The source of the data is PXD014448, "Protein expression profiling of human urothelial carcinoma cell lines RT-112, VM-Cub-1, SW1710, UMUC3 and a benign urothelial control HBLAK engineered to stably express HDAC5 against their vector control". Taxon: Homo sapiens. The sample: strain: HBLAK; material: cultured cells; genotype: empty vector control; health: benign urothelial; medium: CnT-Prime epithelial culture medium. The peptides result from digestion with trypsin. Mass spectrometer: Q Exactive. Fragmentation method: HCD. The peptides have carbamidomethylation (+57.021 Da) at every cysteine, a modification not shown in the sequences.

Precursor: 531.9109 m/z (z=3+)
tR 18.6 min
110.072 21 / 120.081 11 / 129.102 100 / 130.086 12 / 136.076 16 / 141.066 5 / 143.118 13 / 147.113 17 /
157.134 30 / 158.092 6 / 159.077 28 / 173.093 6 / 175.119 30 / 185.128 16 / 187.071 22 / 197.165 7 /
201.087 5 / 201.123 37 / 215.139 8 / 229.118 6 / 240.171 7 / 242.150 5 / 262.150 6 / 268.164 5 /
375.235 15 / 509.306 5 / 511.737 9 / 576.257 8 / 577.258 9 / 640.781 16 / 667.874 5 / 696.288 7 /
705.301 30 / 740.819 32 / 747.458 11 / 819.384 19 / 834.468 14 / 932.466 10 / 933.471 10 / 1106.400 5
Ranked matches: {"LAEEESCREDVTR": 0.99}
PTMs: only the fixed ones; Precursor error: +0.5 ppm; Intensity explained: 31%; Bond coverage: 7 of 12; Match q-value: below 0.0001; Protein: Golgi apparatus protein 1 (GLG1, Q92896); Residues: 112-124
Fragment annotation: 157.134 [a2], 158.092 [y1-NH3], 175.119 [y1], 185.128 [b2], 375.235 [y3], 511.737 [y8 2+], 576.257 [y9 2+], 640.781 [y10 2+], 705.301 [y11 2+], 740.819 [y12 2+]